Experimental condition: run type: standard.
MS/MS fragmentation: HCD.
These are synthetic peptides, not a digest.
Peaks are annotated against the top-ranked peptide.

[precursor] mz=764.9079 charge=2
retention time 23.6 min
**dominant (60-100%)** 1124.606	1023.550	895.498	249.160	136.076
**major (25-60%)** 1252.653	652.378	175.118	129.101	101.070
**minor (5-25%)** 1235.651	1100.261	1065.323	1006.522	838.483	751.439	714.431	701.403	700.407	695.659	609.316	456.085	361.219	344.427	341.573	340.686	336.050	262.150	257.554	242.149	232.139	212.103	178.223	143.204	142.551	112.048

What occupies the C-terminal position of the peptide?
Arginine (R).

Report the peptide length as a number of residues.
Length: 13 residues.

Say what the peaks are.
175.118 → y1 +R
262.150 → y2 +S
361.219 → y3 +V
652.378 → y5 +YK
751.439 → y6 +V
838.483 → y7 +S
895.498 → y8 +G
1023.550 → y9 +Q
1124.606 → y10 +T
1252.653 → y11 +Q
1006.522 → y9-NH3
1235.651 → y11-NH3
249.160 → a2
242.149 → LQ internal
101.070 → immonium Q
136.076 → immonium Y

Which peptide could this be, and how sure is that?
YLQTQGSVYKVSR (prob. 0.99)

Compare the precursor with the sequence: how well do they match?
The expected m/z is 764.9095, making the error -2.2 ppm.

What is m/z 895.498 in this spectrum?
m/z 895.498 is assigned as y8, that is, the last 8 residues (GSVYKVSR), charge 1+.

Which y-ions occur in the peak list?
y1, y2, y3, y5, y6, y7, y8, y9, y10 and y11.